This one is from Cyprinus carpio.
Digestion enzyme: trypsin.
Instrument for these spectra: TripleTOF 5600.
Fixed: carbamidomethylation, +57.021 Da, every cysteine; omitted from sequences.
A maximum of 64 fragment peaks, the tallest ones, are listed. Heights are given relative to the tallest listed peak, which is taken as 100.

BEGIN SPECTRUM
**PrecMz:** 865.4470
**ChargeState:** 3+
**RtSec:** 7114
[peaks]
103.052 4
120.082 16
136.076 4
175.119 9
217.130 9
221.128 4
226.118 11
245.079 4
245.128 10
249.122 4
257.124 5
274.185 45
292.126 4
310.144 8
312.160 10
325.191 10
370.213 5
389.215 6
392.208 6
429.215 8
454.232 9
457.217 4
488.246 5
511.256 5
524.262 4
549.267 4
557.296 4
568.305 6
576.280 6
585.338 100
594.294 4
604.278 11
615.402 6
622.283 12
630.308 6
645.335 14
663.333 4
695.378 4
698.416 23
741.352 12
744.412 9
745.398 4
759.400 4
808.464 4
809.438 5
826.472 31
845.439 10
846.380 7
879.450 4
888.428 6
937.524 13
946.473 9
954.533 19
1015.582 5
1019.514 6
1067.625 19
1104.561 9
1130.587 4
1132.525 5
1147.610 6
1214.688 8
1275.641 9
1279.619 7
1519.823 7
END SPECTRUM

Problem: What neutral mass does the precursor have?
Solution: By the relation M = (m/z − 1.00728) × 3, M is 2593.319 Da.

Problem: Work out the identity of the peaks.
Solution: y1 +R (175.119), y2 +V (274.185), y3 +D (389.215), y5 +PV (585.338), y6 +I (698.416), y7 +Q (826.472), y8 +Q (954.533), y9 +L (1067.625), y10 +F (1214.688), y13 +GFT (1519.823), b5 (622.283), b8 +PQV (946.473), b10 +EG (1132.525), b11 +F (1279.619), y5-NH3 (568.305), y7-H2O (808.464), y7-NH3 (809.438), y8-NH3 (937.524), b3-H2O (310.144), b4-H2O (457.217), b5-H2O (604.278), a5 (594.294), internal FT-CO (221.128), internal PQ (226.118), internal PF (245.128), internal FT (249.122), internal QQ (257.124), internal PQVE (454.232), F immonium (120.082)

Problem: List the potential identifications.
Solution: ETPFFPQVEGFTFLQQIPVDVR (0.99)

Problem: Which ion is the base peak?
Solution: m/z 585.338 is assigned as y5, that is, the last 5 residues (PVDVR), charge 1+.

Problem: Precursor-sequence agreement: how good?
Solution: Calculation gives m/z 865.4478, hence an error of -1.0 ppm.